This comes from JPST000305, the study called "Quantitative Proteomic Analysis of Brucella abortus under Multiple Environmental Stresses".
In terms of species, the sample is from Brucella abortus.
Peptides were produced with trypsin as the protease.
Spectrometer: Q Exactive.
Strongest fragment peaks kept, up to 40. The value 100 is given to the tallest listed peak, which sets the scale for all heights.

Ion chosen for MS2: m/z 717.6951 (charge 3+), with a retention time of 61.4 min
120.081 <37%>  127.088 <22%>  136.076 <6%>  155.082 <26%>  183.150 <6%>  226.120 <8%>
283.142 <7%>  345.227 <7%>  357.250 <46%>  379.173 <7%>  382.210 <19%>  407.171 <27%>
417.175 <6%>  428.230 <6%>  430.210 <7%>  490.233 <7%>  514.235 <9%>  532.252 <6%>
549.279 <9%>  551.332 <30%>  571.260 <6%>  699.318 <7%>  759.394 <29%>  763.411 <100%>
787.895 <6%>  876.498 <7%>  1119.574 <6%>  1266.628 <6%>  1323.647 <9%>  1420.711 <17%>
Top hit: GPQFFGPPGFDQLPDGHPLK 99%
PTMs: none | Chemical formula: C102H143N25O27 | Theoretical neutral mass: 2150.0585 Da | Precursor mass error: +2.3 ppm | Cleavages seen: 11 of 19 | From protein: Probable periplasmic serine endoprotease DegP-like (htrA, P0C114) | Organism: Brucella abortus | Precursor neutral mass: 2150.063 Da | Residues whose order the peaks leave open: G1-P2, P8-F10, D11-Q12, P14-D15, G16-H17, P18-K20
Fragment assignments: F immonium at 120.081, a2 at 127.088, b2 at 155.082, int(PQ) at 226.120, b3 at 283.142, y3 at 357.250, y7(2+) at 382.210, int(PDGH) at 407.171, int(PGFD) at 417.175, b4 at 430.210, int(PPGFD) at 514.235, y5 at 551.332, y14(2+) at 759.394, y7 at 763.411, y15(2+) at 787.895, y8 at 876.498, y10 at 1119.574, y13 at 1420.711